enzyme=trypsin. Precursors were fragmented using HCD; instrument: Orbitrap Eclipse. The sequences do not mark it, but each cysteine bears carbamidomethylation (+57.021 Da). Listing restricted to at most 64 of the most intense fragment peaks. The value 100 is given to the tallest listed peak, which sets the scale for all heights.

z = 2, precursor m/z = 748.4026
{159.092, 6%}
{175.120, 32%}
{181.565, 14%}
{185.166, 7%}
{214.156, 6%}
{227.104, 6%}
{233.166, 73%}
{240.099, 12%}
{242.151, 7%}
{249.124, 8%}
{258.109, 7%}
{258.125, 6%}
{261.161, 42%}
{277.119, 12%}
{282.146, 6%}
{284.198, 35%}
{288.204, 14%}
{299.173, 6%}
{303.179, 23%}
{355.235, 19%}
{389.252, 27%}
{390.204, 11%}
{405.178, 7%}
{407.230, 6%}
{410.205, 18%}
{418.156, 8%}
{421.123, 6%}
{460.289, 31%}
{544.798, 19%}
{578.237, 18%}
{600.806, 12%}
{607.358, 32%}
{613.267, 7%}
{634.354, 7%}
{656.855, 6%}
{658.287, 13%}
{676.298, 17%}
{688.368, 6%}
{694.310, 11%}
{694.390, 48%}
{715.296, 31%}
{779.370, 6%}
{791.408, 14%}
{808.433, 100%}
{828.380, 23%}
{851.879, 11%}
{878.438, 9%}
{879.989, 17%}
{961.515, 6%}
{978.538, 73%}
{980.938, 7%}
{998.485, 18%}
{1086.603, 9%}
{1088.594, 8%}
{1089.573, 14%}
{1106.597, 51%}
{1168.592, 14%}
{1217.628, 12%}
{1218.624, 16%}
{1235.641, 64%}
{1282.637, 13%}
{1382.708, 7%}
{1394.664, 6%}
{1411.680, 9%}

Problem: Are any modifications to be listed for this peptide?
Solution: Yes, list acetylation on K5.

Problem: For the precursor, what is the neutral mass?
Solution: The neutral mass is 1494.791 Da, from (m/z − 1.00728) × 2.

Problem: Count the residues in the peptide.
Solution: A total of 12 residues.

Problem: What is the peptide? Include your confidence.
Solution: LFEQK(+42.01)NSFATLR
Confidence: 0.99
Other candidates: nothing close

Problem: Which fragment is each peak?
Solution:
808.433,y7+
233.166,a2+
978.538,y8+
1235.641,y10+
1106.597,y9+
694.390,y6+
261.161,b2+
175.120,y1+
607.358,y5+
460.289,y4+
389.252,y3+
544.798,y9-H2O++
1218.624,y10-NH3+
1089.573,y9-NH3+
288.204,y2+
791.408,y7-NH3+
240.099,EQ-H2O internal
1217.628,y10-H2O+
277.119,FE internal
390.204,b3+
249.124,FE-CO internal
1088.594,y9-H2O+
1382.708,y11+
258.109,EQ internal
405.178,FEQ internal
961.515,y8-NH3+
688.368,b5+
299.173,QK(+42.01) internal

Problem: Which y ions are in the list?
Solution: y1, y2, y3, y4, y5, y6, y7, y8, y9, y10 and y11.

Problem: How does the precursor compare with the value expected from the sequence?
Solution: With a calculated m/z of 748.3988, the error comes to +5.1 ppm.

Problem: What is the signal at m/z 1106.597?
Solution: Ion y9+ is the peak at m/z 1106.597: the last 9 residues (QKNSFATLR), charge 1+.